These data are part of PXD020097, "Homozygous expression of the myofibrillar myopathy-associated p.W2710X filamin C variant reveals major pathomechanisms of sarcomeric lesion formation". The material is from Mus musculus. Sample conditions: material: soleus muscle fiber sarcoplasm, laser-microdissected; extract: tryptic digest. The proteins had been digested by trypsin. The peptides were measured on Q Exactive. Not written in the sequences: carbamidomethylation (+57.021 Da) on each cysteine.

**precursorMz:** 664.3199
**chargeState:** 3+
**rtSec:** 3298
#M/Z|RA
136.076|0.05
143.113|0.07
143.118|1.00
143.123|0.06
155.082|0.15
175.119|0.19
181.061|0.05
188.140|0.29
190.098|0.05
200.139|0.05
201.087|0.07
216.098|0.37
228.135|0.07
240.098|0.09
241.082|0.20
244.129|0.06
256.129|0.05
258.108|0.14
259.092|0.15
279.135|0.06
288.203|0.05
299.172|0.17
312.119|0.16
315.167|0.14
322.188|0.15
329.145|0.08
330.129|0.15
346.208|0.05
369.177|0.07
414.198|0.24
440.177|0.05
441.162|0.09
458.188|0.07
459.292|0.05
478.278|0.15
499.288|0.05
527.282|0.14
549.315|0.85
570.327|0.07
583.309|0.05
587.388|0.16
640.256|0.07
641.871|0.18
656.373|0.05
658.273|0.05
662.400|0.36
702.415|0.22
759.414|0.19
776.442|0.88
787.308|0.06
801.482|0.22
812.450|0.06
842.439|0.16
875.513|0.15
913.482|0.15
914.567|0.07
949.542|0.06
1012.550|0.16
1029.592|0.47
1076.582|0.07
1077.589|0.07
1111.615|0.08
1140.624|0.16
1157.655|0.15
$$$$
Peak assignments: [(175.119, "y1 +R"), (322.188, "y2 +F"), (478.278, "y3 +K[+27.9949]"), (549.315, "y4 +A"), (662.400, "y5 +L"), (776.442, "y6 +N"), (875.513, "y7 +V"), (1076.582, "y9 +SN"), (329.145, "b3 +QAE"), (458.188, "b4 +E"), (658.273, "b6 +AE"), (787.308, "b7 +E"), (759.414, "y6-NH3"), (312.119, "b3-NH3"), (440.177, "b4-H2O"), (441.162, "b4-NH3"), (640.256, "b6-H2O"), (299.172, "internal-NLA"), (330.129, "internal-AEE"), (1077.589, "y9 M+1")]
Top candidate: QAEEAEEQSNVNLAK[+27.9949]FR
Estimated confidence: moderate
Could also be: QEAEAEEQSNVNLAK[+27.9949]FR (very weak)
The order of two neighbouring residues is in doubt.
Precursor neutral mass: 1989.938 Da